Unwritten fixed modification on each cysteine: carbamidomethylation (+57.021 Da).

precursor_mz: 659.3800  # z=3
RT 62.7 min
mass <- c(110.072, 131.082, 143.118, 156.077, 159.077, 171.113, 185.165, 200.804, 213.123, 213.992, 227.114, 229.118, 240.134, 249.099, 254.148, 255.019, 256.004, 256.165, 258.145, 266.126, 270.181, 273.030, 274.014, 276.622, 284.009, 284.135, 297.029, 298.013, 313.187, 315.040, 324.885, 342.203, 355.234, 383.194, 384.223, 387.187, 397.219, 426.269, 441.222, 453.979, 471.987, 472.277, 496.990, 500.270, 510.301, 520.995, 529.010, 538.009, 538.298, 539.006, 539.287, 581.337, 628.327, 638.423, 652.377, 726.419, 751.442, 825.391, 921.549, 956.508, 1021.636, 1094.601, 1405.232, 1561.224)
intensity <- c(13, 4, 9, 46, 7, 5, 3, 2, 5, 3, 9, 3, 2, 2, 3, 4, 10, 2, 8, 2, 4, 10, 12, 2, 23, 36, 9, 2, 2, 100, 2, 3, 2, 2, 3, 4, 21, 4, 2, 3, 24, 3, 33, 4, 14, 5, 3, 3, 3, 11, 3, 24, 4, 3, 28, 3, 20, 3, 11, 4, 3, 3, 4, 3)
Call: SAVELGAGTGLVGIVAALLGAH
P(correct): 99%
PTMs: none; Formula: C88H150N24O27; Precursor error: +4.0 ppm; Intensity explained: 49%; Cleavages seen: 15 of 21; From protein: Protein N-lysine methyltransferase METTL21A (METTL21A, Q8WXB1); Observed mass: 1975.118 Da
Annotated peaks: y(1)+ at 156.077, y(3)+ at 284.135, y(7)+ at 652.377, y(6)+ at 581.337, y(4)+ at 397.219, y(8)+ at 751.442, y(5)+ at 510.301, imm(H) at 110.072, y(10)+ at 921.549, int AV-CO at 143.118, y(2)+ at 227.114, b(3)+ at 258.145, b(2)+ at 159.077, int AV at 171.113, b(7)+ at 628.327, b(5)+ at 500.270, int GLV at 270.181, a(2)+ at 131.082, b(4)+ at 387.187, b(11)+ at 956.508, b(6)-H2O+ at 539.287, int VE at 229.118, int VEL at 342.203, a(5)+ at 472.277, b(3)-H2O+ at 240.134, int IVAA at 355.234, y(3)-H2O+ at 266.126, int AAL at 256.165

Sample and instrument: Taxon: Homo sapiens. Ion dissociation was performed by HCD.